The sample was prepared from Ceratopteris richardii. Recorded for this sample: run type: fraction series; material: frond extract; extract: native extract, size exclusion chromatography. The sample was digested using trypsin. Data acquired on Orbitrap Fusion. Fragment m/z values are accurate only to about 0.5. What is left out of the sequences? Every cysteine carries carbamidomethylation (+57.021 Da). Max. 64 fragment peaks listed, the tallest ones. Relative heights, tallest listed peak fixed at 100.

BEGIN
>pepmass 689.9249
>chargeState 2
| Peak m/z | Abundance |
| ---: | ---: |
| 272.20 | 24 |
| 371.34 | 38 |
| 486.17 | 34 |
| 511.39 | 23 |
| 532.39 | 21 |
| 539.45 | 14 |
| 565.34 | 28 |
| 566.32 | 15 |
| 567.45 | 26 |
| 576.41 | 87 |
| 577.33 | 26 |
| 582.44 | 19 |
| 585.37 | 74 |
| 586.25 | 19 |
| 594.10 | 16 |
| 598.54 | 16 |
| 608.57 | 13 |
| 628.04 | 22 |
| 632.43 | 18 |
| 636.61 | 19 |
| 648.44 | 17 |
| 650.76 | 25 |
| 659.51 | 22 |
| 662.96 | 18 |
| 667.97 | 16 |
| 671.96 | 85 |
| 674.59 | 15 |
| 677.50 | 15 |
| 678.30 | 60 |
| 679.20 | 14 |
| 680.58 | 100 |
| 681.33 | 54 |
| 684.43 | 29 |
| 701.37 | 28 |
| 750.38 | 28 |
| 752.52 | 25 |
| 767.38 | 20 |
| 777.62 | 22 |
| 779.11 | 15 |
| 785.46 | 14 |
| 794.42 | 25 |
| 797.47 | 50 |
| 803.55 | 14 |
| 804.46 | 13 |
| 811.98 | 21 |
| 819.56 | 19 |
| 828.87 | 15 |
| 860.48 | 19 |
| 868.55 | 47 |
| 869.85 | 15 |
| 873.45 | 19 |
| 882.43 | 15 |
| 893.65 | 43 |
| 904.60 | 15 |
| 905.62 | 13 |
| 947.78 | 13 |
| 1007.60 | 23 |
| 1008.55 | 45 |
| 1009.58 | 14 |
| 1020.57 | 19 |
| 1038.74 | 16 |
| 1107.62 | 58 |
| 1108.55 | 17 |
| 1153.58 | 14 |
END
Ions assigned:
- y2, 272.20
- y3, 371.34
- y4, 486.17
- b5, 511.39
- b6-17, 565.34
- b6, 582.44
- y5, 585.37
- y5 isotope, 586.25
- b7-18, 677.50
- precursor-18^2+, 680.58
- y6, 684.43
- y7, 797.47
- y8, 868.55
- b9, 893.65
- b10, 1008.55
- b10 isotope, 1009.58
- y10, 1038.74
- b11, 1107.62
- b11 isotope, 1108.55
Likeliest peptide: ILNGLALVVDVPR - high
Mods: none; Calculated mass: 1377.8344 Da; Mass error: +0.6 ppm; Share of listed intensity explained: 40%; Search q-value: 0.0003; Source protein: Uncharacterized protein (KP509_07G021900, A0A8T2U994); Location: 130-142; Species: Ceratopteris richardii